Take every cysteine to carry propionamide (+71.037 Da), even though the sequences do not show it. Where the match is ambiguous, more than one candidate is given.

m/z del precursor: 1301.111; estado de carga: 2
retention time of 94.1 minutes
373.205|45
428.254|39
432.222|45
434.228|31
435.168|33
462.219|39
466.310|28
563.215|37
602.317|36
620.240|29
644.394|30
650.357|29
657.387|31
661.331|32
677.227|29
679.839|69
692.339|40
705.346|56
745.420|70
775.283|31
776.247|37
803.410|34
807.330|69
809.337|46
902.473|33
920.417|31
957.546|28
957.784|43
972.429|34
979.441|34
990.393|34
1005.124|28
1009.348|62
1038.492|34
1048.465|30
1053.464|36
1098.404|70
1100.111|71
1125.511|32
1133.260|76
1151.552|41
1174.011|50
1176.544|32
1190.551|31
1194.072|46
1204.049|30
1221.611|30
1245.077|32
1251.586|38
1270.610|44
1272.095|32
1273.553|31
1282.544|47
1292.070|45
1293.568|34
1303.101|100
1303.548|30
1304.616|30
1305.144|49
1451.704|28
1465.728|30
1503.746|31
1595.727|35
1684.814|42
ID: SQMESMLISGYALNCVVGSQGMPK (90%)
Modified residues: only the fixed ones; Elemental formula: C109H181N29O36S4; Protein match: T-complex protein 1 subunit alpha (TCP1, P17987); Residues: 204-227; Observed mass: 2600.207 Da; Order not fixed by the main ion series: S1-S5, M6-L7, S9-L13, N14-C15, V17-Q20, G21-K24
What each peak is:
ion	m/z
y4+	432.222
y8+	803.410
y9+ +V	902.473
y11+ +NC	1190.551
b5+	563.215
b7+ +ML	807.330
b8+ +I	920.417
b6-NH3+	677.227

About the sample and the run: Sample source (organism): Homo sapiens. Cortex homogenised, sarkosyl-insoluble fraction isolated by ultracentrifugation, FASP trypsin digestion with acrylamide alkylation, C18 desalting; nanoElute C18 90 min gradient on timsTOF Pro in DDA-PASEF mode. Sample details: material: cerebral cortex; clinical group: Alzheimer disease; extract: sarkosyl-insoluble fraction. The peptides come from proteins digested with trypsin. The mass spectrometer used for acquisition was timsTOF Pro.